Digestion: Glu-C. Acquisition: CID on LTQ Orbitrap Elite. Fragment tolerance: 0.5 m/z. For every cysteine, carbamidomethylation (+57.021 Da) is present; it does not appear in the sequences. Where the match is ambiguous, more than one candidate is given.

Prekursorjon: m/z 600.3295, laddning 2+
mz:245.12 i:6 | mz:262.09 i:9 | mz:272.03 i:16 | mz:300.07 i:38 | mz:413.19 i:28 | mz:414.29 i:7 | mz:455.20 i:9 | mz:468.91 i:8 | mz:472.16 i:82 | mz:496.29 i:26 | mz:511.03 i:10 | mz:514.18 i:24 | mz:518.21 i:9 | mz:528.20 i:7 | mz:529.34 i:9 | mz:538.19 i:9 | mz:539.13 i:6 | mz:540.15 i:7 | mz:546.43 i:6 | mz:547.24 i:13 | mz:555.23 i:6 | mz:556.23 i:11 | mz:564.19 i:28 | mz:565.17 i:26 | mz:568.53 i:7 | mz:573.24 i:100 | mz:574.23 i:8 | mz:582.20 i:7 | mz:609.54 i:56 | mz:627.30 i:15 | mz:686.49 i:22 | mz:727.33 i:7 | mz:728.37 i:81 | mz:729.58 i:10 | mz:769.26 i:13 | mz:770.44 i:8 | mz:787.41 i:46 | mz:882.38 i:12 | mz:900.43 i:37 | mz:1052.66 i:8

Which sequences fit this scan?
[+42.0106]-SAVITLTPLNE
Certainty: 0.99

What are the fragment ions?
245.12 = y2-NH3, 262.09 = y2, 272.03 = a3, 300.07 = b3, 413.19 = b4, 414.29 = b4 M+1, 455.20 = y4-NH3, 472.16 = y4, 496.29 = b5-H2O, 514.18 = b5, 555.23 = y5-H2O, 556.23 = y5-NH3, 573.24 = y5, 574.23 = y5 M+1, 627.30 = b6, 686.49 = y6, 728.37 = b7, 787.41 = y7, 882.38 = y8-H2O, 900.43 = y8, 1052.66 = b10